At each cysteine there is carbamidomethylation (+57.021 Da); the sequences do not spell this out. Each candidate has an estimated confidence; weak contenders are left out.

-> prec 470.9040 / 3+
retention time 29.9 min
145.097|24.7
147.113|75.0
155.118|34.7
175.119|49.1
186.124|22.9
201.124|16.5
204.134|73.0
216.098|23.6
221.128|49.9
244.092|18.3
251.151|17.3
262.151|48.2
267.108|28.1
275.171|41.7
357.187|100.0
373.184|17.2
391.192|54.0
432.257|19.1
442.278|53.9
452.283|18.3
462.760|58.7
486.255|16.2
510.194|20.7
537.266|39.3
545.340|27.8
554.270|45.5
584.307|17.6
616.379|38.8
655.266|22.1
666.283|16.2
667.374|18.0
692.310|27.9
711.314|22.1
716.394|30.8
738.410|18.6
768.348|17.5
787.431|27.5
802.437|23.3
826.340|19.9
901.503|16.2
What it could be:
- NEHEVGEAIREK - 99%
Molecular formula: C58H95N19O22
Error: +0.2 ppm
Intensity explained: 23%
Backbone bonds with an ion: 8 of 11
Protein match: Aldo-keto reductase family 1 member D1 (Akr1d1, P31210)
Position in protein: 59-70
Taxon: Rattus norvegicus
Measured neutral mass: 1409.690 Da
Order not fixed by the main ion series: N1-E2, H3-E4, R10-E11
Marked peaks: 147.113 -> y1+, 432.257 -> y3+, 545.340 -> y4+, 616.379 -> y5+, 802.437 -> y7+, 901.503 -> y8+, 584.307 -> y10++, 244.092 -> b2+, 510.194 -> b4+, 666.283 -> b6+, 216.098 -> a2+

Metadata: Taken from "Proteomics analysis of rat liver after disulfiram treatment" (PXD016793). The sample was taken from Rattus norvegicus. Proteins were cut into peptides with trypsin. Instrument: Q Exactive; fragmentation: HCD.